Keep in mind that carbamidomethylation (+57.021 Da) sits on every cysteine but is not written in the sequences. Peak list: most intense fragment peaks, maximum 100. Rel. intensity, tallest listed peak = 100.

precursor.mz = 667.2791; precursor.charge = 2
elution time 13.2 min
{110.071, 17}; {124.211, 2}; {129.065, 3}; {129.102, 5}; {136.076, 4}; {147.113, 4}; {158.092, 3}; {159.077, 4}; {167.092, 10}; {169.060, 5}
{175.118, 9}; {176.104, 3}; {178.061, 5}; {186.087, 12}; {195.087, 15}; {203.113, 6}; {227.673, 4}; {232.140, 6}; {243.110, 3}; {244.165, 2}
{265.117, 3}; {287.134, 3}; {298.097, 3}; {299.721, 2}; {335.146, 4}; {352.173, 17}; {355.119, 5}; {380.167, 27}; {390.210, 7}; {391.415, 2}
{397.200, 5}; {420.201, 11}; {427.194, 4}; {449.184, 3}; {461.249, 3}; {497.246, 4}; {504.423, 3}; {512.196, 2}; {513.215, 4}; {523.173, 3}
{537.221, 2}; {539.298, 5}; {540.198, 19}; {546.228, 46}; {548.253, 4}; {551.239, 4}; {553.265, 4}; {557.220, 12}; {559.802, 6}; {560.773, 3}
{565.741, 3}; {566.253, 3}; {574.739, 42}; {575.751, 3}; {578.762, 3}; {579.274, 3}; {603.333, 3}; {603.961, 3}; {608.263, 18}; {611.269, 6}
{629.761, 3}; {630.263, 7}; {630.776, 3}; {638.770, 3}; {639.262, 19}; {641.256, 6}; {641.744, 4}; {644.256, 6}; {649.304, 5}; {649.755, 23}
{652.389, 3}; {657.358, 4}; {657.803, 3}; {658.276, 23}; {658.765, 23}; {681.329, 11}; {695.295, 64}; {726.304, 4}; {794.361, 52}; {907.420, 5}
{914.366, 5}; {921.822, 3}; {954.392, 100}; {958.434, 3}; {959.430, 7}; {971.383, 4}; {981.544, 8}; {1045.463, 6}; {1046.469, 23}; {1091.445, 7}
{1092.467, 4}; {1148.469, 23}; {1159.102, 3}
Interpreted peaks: y1 +R = 175.118, y2 +G = 232.140, y4 +GM = 420.201, y5 +M = 551.239, y6 +G = 608.263, y7 +S = 695.295, y8 +V = 794.361, y9 +C = 954.392, y10 +H = 1091.445, y10²⁺ = 546.228, y11 +G = 1148.469, y11²⁺ = 574.739, y12²⁺ +Q = 638.770, b2 +GQ = 186.087, b3 +G = 243.110, b4 +H = 380.167, b5 +C = 540.198, b6 +V = 639.262, b7 +S = 726.304, b9 +GM = 914.366, b10 +G = 971.383, y10-H2O²⁺ = 537.221, y11-H2O²⁺ = 565.741, y12-H2O²⁺ = 629.761, y12-NH3²⁺ = 630.263, b2-NH3 = 169.060, b5-NH3 = 523.173, a2 = 158.092, a4 = 352.173, a6 = 611.269, p-H2O²⁺ = 658.276, p-NH3²⁺ = 658.765, int. GH-CO = 167.092, int. GH = 195.087, int. HC = 298.097, int. GHC = 355.119, immonium H = 110.071
Proposed sequence: GQGHCVSGMGMGR (confidence 0.99)
Mods: only the fixed ones
Formula: C50H84N20O17S3
Calculated mass: 1332.5485 Da
Precursor mass error: -3.7 ppm
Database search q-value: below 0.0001
Source protein: Fibrillin-1 (FBN1, P35555)
Location: 2682-2694
Organism: Homo sapiens
Termini: one end was not made by the enzyme
Order not fixed by the main ion series: none

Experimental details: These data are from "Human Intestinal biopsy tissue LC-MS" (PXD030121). The sample analysed here came from Homo sapiens. Biopsy ground in liquid nitrogen, TCA/acetone precipitation, urea solubilisation, reduction/alkylation, trypsin digestion; EASY-nLC 1200 nanoflow LC, Orbitrap Exploris 480, label-free. Digested with trypsin. Mass spectrometer: Orbitrap Exploris 480. Fragmentation method: HCD.